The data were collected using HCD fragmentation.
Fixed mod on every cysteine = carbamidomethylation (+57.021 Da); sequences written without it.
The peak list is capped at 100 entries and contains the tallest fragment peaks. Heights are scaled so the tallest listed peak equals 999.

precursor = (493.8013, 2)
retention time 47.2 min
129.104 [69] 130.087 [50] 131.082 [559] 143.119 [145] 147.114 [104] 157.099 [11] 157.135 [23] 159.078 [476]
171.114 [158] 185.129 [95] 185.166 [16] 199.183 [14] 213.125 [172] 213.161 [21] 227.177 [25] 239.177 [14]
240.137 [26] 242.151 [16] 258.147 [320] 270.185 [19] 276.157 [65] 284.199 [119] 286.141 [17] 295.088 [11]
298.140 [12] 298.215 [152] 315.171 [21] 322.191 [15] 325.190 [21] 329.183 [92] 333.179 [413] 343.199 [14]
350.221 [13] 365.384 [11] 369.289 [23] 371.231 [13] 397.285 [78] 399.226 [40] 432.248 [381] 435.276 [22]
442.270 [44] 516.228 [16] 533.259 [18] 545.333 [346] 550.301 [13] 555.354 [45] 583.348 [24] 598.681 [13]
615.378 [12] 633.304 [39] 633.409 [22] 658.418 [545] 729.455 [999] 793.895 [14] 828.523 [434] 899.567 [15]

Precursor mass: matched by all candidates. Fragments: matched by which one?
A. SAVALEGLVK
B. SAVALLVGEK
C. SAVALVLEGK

The peptide is SAVALLVGEK (B). Matching the b and y ions to the spectrum gives 10 for A, 14 for B and 11 for C.

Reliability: 99%
Matched peaks: [(729.455, "y7+"), (131.082, "a2+"), (658.418, "y6+"), (159.078, "b2+"), (828.523, "y8+"), (333.179, "y3+"), (432.248, "y4+"), (545.333, "y5+"), (258.147, "b3+"), (171.114, "AV internal"), (298.215, "ALL internal"), (143.119, "AV-CO internal"), (284.199, "VAL internal"), (147.114, "y1+"), (185.129, "AL internal"), (329.183, "b4+"), (397.285, "VALL internal"), (129.104, "y1-H2O+"), (276.157, "y2+"), (130.087, "y1-NH3+"), (555.354, "b6+"), (442.270, "b5+"), (399.226, "LVGE internal"), (240.137, "b3-H2O+"), (227.177, "LL internal"), (157.135, "AL-CO internal"), (315.171, "y3-H2O+"), (213.161, "LV internal"), (270.185, "LVG internal"), (286.141, "VGE internal"), (185.166, "LV-CO internal"), (242.151, "AVA internal"), (899.567, "y9+"), (199.183, "LL-CO internal"), (157.099, "VG internal")]